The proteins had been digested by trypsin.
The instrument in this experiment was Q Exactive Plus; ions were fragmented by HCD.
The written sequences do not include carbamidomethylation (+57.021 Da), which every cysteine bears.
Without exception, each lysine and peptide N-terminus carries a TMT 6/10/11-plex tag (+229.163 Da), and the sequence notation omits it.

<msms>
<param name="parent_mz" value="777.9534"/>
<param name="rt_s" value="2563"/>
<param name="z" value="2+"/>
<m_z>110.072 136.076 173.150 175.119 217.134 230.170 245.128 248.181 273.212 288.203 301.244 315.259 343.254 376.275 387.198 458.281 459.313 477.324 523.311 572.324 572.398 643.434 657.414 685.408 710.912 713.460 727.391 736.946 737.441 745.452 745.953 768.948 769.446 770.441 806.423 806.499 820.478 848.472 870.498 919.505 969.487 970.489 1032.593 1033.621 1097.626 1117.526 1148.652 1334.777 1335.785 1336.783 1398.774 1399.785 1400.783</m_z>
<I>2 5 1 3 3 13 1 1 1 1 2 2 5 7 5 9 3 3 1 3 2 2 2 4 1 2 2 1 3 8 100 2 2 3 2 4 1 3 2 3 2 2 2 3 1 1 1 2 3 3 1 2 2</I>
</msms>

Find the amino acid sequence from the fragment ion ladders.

The 2+ precursor at m/z 777.9534 corresponds to a neutral mass of 1553.892 Da.

The y-ion series, read from the C-terminus, with a start of 19.018 (water plus a proton):
y1 376.275: +357.257 = K(+229.16)
y2 523.311: +147.036 = M(+15.99)
y? 870.498: +347.187 = an unresolved gap
y? 1097.626: +227.128 = tentatively A + R, or L/I + N, or Q + V, order unknown
Going from the last y ion to the whole peptide (MH+): 457.27 = tentatively D + L/I, or E + V, or M + P, after taking off the terminal +229.16, order unknown

We read the b series from the N-terminus, starting from a proton (1.007):
b1 343.254: +342.247 = L/I with the terminal +229.16
b2 458.281: +115.027 = D
b3 572.324: +114.043 = N
b4 685.408: +113.084 = L/I
b5 848.472: +163.064 = Y
b6 919.505: +71.033 = A
b7 1032.593: +113.088 = L/I
MH+ minus water minus the last b ion: 504.30 = tentatively K(+229.16) + M(+15.99), order unknown

The matching sequence is LDNIYALM(+15.99)K, which has a calculated mass of 1553.889 Da. Note that the steps do not separate L from I.

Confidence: 99%
Peak identities:
- y1, 376.275
- y2, 523.311
- y5, 870.498
- y7, 1097.626
- b1, 343.254
- b2, 458.281
- b3, 572.324
- b4, 685.408
- b5, 848.472
- b6, 919.505
- b7, 1032.593
- y2-CH4SO, 459.313
- y3-CH4SO, 572.398
- y4-CH4SO, 643.434
- y5-CH4SO, 806.499
- y7-CH4SO, 1033.621
- y8-CH4SO, 1148.652
- a1, 315.259
- a4, 657.414
- a5, 820.478
- precursor-CH4SO^2+, 745.953
- precursor-H2O^2+, 768.948
- Y immonium, 136.076
- intact tag, 230.170
- precursor-H2O^2+ iso1, 769.446